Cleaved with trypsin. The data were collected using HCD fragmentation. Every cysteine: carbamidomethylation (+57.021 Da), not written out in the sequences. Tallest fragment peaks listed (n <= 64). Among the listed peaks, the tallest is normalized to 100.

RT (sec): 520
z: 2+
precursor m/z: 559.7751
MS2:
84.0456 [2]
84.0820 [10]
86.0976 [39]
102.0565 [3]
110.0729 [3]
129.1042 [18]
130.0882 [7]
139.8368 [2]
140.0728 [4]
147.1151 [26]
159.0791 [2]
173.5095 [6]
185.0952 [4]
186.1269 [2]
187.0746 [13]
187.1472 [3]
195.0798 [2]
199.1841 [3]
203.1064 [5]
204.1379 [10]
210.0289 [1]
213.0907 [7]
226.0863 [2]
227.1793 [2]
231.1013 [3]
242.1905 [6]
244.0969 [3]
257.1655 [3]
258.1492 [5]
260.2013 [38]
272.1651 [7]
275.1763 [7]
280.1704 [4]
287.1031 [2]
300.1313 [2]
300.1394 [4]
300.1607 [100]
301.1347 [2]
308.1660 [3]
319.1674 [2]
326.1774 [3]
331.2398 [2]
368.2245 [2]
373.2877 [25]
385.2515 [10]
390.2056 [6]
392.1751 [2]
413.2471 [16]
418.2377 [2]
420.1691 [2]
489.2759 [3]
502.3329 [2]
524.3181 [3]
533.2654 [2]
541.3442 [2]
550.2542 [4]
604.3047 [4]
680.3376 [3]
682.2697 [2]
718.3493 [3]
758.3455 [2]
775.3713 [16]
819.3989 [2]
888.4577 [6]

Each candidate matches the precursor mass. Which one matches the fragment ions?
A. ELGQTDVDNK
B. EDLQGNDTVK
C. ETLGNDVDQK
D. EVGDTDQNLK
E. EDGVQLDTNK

Choice C (ETLGNDVDQK). Compare the matched b and y ions: 3 for A, 1 for B, 9 for C, 2 for D and 1 for E.

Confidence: very strong
Peak labels:
147.1151,y1
275.1763,y2
390.2056,y3
489.2759,y4
604.3047,y5
718.3493,y6
775.3713,y7
888.4577,y8
231.1013,b2
129.1042,y1-H2O
130.0882,y1-NH3
257.1655,y2-H2O
258.1492,y2-NH3
758.3455,y7-NH3
213.0907,b2-H2O
326.1774,b3-H2O
102.0565,a1
203.1064,a2
272.1651,internal TLG
287.1031,internal GND
84.0456,imm. E-H2O
84.0820,imm. K-NH3
86.0976,imm. L/I